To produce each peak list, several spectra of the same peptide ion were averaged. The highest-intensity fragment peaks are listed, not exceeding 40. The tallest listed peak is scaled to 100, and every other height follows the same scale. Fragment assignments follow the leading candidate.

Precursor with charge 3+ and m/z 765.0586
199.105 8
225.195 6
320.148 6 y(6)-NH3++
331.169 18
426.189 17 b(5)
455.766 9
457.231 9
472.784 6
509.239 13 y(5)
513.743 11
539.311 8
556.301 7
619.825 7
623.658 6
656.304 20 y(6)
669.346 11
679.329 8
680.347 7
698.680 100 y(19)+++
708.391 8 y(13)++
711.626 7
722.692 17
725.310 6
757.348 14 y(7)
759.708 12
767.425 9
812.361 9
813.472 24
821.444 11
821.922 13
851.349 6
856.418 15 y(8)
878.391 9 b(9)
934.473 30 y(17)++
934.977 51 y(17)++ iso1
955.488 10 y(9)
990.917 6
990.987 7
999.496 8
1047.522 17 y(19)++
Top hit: GAAPEPEPEPHLLVVTFPAQGH
Reliability: 90%
Runners-up: none found
Mods: none
Molecular formula: C105H157N27O31
Bonds covered: 8 of 21

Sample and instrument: Organism of origin: Zea mays. For these spectra the fragmentation method was CID.